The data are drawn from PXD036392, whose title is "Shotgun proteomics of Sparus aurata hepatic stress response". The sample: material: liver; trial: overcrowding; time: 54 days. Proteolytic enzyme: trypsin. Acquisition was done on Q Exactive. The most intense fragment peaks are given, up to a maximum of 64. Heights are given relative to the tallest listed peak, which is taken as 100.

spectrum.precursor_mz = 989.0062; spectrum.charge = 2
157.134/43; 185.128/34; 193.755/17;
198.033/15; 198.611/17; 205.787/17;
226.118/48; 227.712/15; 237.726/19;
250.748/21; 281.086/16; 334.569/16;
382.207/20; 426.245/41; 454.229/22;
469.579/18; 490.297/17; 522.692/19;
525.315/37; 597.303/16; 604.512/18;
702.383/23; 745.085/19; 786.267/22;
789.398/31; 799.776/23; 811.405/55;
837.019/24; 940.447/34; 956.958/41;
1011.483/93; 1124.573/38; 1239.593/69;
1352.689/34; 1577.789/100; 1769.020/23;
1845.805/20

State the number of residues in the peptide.
19 residues.

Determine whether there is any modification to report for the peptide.
No.

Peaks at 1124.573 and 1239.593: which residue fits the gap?
Subtraction gives 115.020, which matches the residue mass of aspartate (D) (115.027).

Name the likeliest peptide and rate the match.
ALSQPQLDLAEGNDVGPPR 99%

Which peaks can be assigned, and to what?
y4+ = 426.245, y5+ = 525.315, y8+ = 811.405, y9+ = 940.447, y10+ = 1011.483, y11+ = 1124.573, y12+ = 1239.593, y13+ = 1352.689, y15+ = 1577.789, y15++ = 789.398, b2+ = 185.128, b4-H2O+ = 382.207, a2+ = 157.134, internal QP = 226.118, internal PQLD = 454.229